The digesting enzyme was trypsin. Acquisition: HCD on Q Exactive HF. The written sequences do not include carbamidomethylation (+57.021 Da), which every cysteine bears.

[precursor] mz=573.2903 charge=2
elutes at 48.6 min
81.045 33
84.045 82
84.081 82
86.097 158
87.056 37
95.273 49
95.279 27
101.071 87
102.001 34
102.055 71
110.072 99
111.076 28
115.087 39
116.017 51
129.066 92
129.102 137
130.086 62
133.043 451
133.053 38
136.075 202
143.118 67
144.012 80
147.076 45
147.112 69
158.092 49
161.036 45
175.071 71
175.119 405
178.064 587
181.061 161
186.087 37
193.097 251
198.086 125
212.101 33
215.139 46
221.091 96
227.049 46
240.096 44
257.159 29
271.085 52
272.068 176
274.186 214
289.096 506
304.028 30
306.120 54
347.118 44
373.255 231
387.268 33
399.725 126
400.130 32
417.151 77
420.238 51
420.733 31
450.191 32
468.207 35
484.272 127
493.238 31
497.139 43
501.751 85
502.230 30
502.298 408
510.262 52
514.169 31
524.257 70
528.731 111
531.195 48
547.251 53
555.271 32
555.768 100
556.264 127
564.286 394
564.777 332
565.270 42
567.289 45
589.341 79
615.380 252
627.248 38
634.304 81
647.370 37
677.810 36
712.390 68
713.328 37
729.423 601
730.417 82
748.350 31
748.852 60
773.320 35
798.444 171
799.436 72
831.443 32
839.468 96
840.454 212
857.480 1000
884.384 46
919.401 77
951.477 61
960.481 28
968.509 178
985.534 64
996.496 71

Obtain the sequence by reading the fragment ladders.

Charge 2+ and m/z 573.2903 put the neutral mass of the precursor at 1144.566 Da.

y ladder, starting at 19.018 for water plus a proton, read from the C-terminus:
y1 175.119: +156.101 = R
y2 274.186: +99.067 = V
y3 373.255: +99.069 = V
y4 502.298: +129.043 = E
y5 615.380: +113.082 = L/I
y6 729.423: +114.043 = N
y7 857.480: +128.057 = Q
y8 985.534: +128.054 = Q
From the end of the y ladder to the whole peptide (MH+): 160.04 = C(+57.02)

Start at 1.007 (a proton) and follow the b series from the N-terminus:
b2 289.096: +288.089 = a gap that fits C(+57.02) + Q (order open)
b3 417.151: +128.055 = Q
b4 531.195: +114.044 = N
b6 773.320: +242.125 = a gap that fits E + L/I, or K + N (order open)
What remains between the final b ion and the whole peptide (MH+, less water)? 354.24 = a gap, left open

matched_peptide = CQQNLEVVR; calculated_mass = 1144.566 Da. The masses do not tell L from I, so that choice is not read from the ladders.

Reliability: 0.99
Identified fragments:
y7 857.480
y6 729.423
b2 289.096
a1 133.043
y4 502.298
y1 175.119
parent-H2O^2 564.286
parent-NH3^2 564.777
y5 615.380
y3 373.255
y2 274.186
y7-NH3 840.454
y8-NH3 968.509
b2-NH3 272.068
imm L/I 86.097
y8-H2O^2 484.272
y7-H2O 839.468
imm Q 101.071
imm E-H2O 84.045
b3 417.151
imm E 102.055
y6-NH3 712.390
y8 985.534
b2-H2O 271.085
y7-H2O^2 420.238
y1-NH3 158.092
b4 531.195
b5-NH3 627.248
imm N 87.056
b6 773.320
b3-NH3 400.130
y7-NH3^2 420.733
b4-NH3 514.169
y2-NH3 257.159